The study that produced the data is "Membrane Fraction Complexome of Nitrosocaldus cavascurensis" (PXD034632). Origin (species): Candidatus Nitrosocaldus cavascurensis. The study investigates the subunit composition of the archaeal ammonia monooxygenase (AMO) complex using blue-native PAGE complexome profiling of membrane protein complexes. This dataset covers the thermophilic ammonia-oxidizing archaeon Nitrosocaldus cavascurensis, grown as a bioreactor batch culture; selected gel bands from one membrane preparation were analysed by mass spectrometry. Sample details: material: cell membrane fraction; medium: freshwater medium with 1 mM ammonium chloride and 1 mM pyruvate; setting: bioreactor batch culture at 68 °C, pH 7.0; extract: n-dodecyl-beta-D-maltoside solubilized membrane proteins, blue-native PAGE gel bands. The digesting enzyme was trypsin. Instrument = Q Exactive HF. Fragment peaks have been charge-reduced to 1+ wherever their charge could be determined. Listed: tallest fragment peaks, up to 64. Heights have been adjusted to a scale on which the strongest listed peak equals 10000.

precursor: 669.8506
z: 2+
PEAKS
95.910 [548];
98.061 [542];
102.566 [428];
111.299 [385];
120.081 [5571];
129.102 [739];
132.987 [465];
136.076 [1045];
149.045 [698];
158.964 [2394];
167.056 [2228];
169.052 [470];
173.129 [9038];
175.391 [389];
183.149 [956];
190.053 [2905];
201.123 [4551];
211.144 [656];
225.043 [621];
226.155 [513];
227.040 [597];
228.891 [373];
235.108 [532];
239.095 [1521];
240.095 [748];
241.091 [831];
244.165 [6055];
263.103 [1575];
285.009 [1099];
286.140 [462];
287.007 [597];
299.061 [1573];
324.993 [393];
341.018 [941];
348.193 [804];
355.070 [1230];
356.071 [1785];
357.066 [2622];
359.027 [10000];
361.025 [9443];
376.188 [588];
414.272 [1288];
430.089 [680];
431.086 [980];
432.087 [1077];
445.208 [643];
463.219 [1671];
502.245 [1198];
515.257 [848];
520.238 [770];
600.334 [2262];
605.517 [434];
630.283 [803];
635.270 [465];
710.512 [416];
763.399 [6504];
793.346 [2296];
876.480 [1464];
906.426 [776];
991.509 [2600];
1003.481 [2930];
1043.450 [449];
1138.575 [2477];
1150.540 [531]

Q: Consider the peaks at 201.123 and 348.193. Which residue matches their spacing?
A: Gap 147.070: phenylalanine (F), residue mass 147.068.

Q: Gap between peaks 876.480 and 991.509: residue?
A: The separation is 115.029, consistent with aspartate (D) at residue mass 115.027.

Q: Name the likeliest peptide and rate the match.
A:
1) SLFDIYADGLPK: very high

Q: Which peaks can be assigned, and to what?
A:
* 120.081 = imm. F
* 129.102 = y1-H2O
* 136.076 = imm. Y
* 173.129 = a2
* 183.149 = LP-CO internal
* 201.123 = b2
* 211.144 = LP internal
* 226.155 = y2-H2O
* 235.108 = YA internal
* 244.165 = y2
* 263.103 = FD internal
* 286.140 = DGL internal
* 348.193 = b3
* 376.188 = LFD internal
* 414.272 = y4
* 445.208 = b4-H2O
* 463.219 = b4
* 600.334 = y6
* 763.399 = y7
* 876.480 = y8
* 991.509 = y9
* 1138.575 = y10

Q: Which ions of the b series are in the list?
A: b2, b3 and b4.